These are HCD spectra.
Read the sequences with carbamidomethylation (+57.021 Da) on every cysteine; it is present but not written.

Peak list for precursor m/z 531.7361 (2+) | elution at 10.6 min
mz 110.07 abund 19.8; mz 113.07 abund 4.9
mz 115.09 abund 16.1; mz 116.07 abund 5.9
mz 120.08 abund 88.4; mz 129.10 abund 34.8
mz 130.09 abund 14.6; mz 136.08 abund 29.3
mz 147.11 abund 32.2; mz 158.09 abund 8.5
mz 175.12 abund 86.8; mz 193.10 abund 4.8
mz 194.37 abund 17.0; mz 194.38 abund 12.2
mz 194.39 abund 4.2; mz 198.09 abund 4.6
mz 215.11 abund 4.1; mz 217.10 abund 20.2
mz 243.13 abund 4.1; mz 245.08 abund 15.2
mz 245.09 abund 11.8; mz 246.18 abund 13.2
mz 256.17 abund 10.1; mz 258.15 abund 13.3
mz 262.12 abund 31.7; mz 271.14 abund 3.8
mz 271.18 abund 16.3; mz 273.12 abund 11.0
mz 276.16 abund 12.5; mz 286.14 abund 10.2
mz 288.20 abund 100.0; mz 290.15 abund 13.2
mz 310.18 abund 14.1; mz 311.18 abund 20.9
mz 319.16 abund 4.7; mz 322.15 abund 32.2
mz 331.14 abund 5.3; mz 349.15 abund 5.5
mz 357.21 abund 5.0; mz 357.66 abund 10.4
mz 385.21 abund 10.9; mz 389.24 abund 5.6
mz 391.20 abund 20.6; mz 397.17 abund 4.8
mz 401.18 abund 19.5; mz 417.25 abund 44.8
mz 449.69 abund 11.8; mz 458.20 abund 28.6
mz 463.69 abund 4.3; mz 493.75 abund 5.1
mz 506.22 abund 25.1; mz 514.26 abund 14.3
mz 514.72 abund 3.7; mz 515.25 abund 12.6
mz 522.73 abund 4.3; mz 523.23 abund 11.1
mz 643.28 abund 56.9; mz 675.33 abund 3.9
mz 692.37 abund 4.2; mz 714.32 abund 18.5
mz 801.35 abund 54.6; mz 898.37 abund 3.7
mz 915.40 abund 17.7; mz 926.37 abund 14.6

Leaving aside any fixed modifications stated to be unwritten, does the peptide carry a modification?
No, there is none to report.

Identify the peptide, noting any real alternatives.
FNSAHDTDR
Chance of being right: 0.99

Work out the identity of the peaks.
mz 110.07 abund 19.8 imm(H); mz 113.07 abund 4.9 unknown
mz 115.09 abund 16.1 unknown; mz 116.07 abund 5.9 unknown
mz 120.08 abund 88.4 imm(F); mz 129.10 abund 34.8 unknown
mz 130.09 abund 14.6 unknown; mz 136.08 abund 29.3 unknown
mz 147.11 abund 32.2 unknown; mz 158.09 abund 8.5 y1-NH3
mz 175.12 abund 86.8 y1; mz 193.10 abund 4.8 unknown
mz 194.37 abund 17.0 unknown; mz 194.38 abund 12.2 unknown
mz 194.39 abund 4.2 unknown; mz 198.09 abund 4.6 unknown
mz 215.11 abund 4.1 unknown; mz 217.10 abund 20.2 unknown
mz 243.13 abund 4.1 unknown; mz 245.08 abund 15.2 unknown
mz 245.09 abund 11.8 b2-NH3; mz 246.18 abund 13.2 unknown
mz 256.17 abund 10.1 unknown; mz 258.15 abund 13.3 unknown
mz 262.12 abund 31.7 b2; mz 271.14 abund 3.8 unknown
mz 271.18 abund 16.3 unknown; mz 273.12 abund 11.0 y2-NH3
mz 276.16 abund 12.5 unknown; mz 286.14 abund 10.2 unknown
mz 288.20 abund 100.0 unknown; mz 290.15 abund 13.2 y2
mz 310.18 abund 14.1 unknown; mz 311.18 abund 20.9 unknown
mz 319.16 abund 4.7 unknown; mz 322.15 abund 32.2 y5++
mz 331.14 abund 5.3 b3-H2O; mz 349.15 abund 5.5 b3
mz 357.21 abund 5.0 unknown; mz 357.66 abund 10.4 y6++
mz 385.21 abund 10.9 unknown; mz 389.24 abund 5.6 unknown
mz 391.20 abund 20.6 y3; mz 397.17 abund 4.8 unknown
mz 401.18 abund 19.5 y7++; mz 417.25 abund 44.8 unknown
mz 449.69 abund 11.8 y8-NH3++; mz 458.20 abund 28.6 y8++
mz 463.69 abund 4.3 unknown; mz 493.75 abund 5.1 unknown
mz 506.22 abund 25.1 y4; mz 514.26 abund 14.3 unknown
mz 514.72 abund 3.7 unknown; mz 515.25 abund 12.6 unknown
mz 522.73 abund 4.3 p-H2O++; mz 523.23 abund 11.1 p-NH3++
mz 643.28 abund 56.9 y5; mz 675.33 abund 3.9 unknown
mz 692.37 abund 4.2 unknown; mz 714.32 abund 18.5 y6
mz 801.35 abund 54.6 y7; mz 898.37 abund 3.7 y8-NH3
mz 915.40 abund 17.7 y8; mz 926.37 abund 14.6 unknown

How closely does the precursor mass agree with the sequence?
Taking 531.7336 as the calculated m/z, the error equals +4.7 ppm.

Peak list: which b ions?
b2 and b3.